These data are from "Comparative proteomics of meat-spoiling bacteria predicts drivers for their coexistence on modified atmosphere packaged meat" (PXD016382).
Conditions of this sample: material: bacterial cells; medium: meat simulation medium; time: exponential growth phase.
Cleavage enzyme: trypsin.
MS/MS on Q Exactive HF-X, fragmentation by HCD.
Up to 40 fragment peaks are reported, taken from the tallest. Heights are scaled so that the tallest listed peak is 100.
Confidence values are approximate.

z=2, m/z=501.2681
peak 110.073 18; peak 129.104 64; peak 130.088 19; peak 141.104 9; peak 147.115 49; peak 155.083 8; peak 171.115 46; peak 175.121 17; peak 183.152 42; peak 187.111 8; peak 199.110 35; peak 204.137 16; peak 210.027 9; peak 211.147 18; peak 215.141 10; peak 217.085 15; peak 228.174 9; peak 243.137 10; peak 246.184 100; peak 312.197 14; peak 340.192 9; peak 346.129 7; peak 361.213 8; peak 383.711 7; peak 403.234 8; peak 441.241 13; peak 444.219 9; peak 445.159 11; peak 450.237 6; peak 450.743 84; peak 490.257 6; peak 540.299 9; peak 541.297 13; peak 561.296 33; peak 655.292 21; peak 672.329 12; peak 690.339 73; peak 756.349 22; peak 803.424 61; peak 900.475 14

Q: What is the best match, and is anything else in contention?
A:
1. TPIEAEDVK [0.99]

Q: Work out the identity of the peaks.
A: y1-18 (129.104), y1-17 (130.088), y1 (147.115), a2 (171.115), PI-28 internal (183.152), b2 (199.110), PI internal (211.147), IE-28 internal (215.141), y2-18 (228.174), IE internal (243.137), y2 (246.184), b3 (312.197), PIE internal (340.192), y3 (361.213), b4 (441.241), y8^2+ (450.743), y4 (490.257), y5 (561.296), y6-18 (672.329), y6 (690.339), b7 (756.349), y7 (803.424), y8 (900.475)

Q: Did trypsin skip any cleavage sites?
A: The peptide contains none.

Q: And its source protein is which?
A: Phosphoketolase family protein (KII88_08430, A0AB35G1H8, Leuconostoc gelidum), residues 41 to 49; number of other genes with the same peptide: 1.